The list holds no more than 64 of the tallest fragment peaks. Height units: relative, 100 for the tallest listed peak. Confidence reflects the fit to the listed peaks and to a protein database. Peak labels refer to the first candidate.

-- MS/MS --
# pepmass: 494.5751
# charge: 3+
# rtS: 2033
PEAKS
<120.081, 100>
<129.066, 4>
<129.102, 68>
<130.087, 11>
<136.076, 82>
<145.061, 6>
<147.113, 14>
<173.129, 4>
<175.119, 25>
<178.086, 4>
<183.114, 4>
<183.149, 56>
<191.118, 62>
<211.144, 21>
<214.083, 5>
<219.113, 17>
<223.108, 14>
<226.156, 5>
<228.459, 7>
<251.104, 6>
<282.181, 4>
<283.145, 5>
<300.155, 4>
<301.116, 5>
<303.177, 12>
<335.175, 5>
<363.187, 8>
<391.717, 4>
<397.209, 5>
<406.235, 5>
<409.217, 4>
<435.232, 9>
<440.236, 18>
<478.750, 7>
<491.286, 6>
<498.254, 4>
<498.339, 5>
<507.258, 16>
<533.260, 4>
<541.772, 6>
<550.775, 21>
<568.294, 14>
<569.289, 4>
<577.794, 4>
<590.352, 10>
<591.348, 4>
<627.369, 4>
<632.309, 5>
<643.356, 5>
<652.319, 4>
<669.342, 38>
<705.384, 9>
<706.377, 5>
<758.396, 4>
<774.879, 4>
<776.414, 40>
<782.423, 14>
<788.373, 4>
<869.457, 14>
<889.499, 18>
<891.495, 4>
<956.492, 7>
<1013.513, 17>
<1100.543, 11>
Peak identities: 175.119 (y1) | 303.177 (y2) | 440.236 (y3) | 568.294 (y4) | 669.342 (y5) | 335.175 (y5++) | 782.423 (y6) | 391.717 (y6++) | 869.457 (y7) | 435.232 (y7++) | 956.492 (y8) | 478.750 (y8++) | 1013.513 (y9) | 507.258 (y9++) | 1100.543 (y10) | 550.775 (y10++) | 632.309 (y11++) | 219.113 (b2) | 652.319 (y5-NH3) | 498.254 (y9-H2O++) | 541.772 (y10-H2O++) | 191.118 (a2) | 145.061 (SG internal) | 223.108 (YS-CO internal) | 251.104 (YS internal) | 120.081 (imm F) | 136.076 (imm Y)
Candidate: AFYSGSSLTQHQR
P(correct): 99%
Modifications: none
Calculated monoisotopic mass: 1480.7059 Da
Mass error: -1.6 ppm
Bond coverage: 11 of 12
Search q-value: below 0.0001
Protein's organism: Homo sapiens
Order not shown by the fragments: A1-F2

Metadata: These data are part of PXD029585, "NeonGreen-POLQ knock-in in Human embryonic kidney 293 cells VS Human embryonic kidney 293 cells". Sample source (organism): Homo sapiens. Sample conditions: strain: HEK-293T; material: nuclear extract; extract: mNeonGreen-Trap immunoprecipitation. enzyme=trypsin. The fragmentation method was HCD, and the measurements were made on Orbitrap Exploris 480.